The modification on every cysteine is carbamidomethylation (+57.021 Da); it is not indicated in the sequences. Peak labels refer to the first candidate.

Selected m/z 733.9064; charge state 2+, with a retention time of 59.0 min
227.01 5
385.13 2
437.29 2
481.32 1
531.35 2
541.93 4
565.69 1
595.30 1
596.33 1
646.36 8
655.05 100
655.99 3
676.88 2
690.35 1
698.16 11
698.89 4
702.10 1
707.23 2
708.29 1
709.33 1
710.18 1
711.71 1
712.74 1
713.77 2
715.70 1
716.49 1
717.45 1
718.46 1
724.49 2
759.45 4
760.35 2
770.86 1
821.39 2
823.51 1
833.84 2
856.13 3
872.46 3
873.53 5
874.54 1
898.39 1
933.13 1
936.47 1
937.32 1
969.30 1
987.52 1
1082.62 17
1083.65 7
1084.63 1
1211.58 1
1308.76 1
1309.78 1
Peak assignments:
* 531.35 = y4
* 646.36 = y5
* 759.45 = y6
* 872.46 = y7
* 1082.62 = y9
* 541.93 = y9++
* 655.05 = y11++
* 385.13 = b4
* 760.35 = y6 iso1
* 1083.65 = y9 iso1
Best candidate: SAPEPILLDQVER
Confidence: 0.99
Modified residues: none
Monoisotopic mass: 1465.7777 Da
Precursor mass error: +14.0 ppm
Matched intensity: 66%
Backbone bonds with an ion: 6 of 12
Observed mass: 1465.798 Da

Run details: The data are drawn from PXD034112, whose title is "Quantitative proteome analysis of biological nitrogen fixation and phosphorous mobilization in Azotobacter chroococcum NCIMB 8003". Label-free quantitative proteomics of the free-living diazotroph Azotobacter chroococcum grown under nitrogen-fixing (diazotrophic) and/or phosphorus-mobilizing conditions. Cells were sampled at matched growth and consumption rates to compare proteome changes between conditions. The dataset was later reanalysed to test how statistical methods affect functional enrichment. Experimental condition: organism: Azotobacter chroococcum; strain: NCIMB 8003; material: cells. The enzyme used for digestion was trypsin. Acquired on Orbitrap Fusion with CID. Fragment masses are of low resolution, good to about 0.5 m/z.